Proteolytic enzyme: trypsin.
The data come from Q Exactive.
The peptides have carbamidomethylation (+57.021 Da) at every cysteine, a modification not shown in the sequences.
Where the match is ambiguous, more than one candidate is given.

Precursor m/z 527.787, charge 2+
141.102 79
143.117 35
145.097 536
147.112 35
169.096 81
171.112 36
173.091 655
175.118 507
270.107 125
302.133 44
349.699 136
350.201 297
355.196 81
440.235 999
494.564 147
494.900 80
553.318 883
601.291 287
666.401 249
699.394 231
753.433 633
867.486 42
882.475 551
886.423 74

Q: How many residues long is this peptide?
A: The peptide has 10 residues.

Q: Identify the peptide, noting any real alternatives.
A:
  TAESLIGAHR 0.99

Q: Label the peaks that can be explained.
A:
| m/z | ion |
|---|---|
| 143.117 | internal IG-CO |
| 145.097 | a2 |
| 171.112 | internal IG |
| 173.091 | b2 |
| 175.118 | y1 |
| 302.133 | b3 |
| 440.235 | y4 |
| 553.318 | y5 |
| 666.401 | y6 |
| 753.433 | y7 |
| 882.475 | y8 |

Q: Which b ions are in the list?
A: b2 and b3.

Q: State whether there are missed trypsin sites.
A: None.

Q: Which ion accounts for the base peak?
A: mz=440.235; ion=y4; description=the last 4 residues (GAHR), charge 1+

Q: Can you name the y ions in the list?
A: y1, y4, y5, y6, y7 and y8.